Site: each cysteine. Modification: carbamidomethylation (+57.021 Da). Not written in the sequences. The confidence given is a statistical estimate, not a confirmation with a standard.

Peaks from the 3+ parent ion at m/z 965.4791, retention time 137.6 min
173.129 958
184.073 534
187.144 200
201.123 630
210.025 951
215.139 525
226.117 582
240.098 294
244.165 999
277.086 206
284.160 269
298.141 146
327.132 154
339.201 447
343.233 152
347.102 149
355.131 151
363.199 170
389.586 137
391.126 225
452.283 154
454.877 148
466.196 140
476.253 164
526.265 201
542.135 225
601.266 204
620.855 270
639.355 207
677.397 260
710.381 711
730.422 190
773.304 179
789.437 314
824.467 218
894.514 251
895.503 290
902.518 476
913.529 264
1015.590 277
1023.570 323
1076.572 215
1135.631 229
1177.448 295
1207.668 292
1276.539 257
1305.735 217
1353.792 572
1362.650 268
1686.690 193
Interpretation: M(ox)ENPLTCGEEVSITIQYAIVGETVPK [good]
Bond coverage: 8 of 25; Source protein: Alpha-2-macroglobulin (LOC106580921, A0A1S3NRT6); Position in protein: 479-504; Organism: Salmo salar; Observed mass: 2893.415 Da; Residues whose order the peaks leave open: M1-E2, P4-L5, T6-E10, S12-Y17, A18-T23, P25-K26
Peak labels:
173.129 958 n/a
184.073 534 n/a
187.144 200 n/a
201.123 630 n/a
210.025 951 n/a
215.139 525 n/a
226.117 582 n/a
240.098 294 n/a
244.165 999 y2
277.086 206 b2
284.160 269 n/a
298.141 146 n/a
327.132 154 n/a
339.201 447 n/a
343.233 152 y3
347.102 149 n/a
355.131 151 n/a
363.199 170 n/a
389.586 137 n/a
391.126 225 b3
452.283 154 n/a
454.877 148 n/a
466.196 140 n/a
476.253 164 n/a
526.265 201 n/a
542.135 225 n/a
601.266 204 b5
620.855 270 n/a
639.355 207 n/a
677.397 260 n/a
710.381 711 n/a
730.422 190 n/a
773.304 179 n/a
789.437 314 n/a
824.467 218 n/a
894.514 251 n/a
895.503 290 n/a
902.518 476 n/a
913.529 264 y9
1015.590 277 n/a
1023.570 323 n/a
1076.572 215 n/a
1135.631 229 n/a
1177.448 295 b10
1207.668 292 n/a
1276.539 257 b11
1305.735 217 n/a
1353.792 572 n/a
1362.650 268 n/a
1686.690 193 n/a

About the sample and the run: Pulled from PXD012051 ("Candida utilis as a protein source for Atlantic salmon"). Biological source: Salmo salar. The sample: material: blood plasma. Protease for the digest: trypsin. The spectra were recorded on Q Exactive.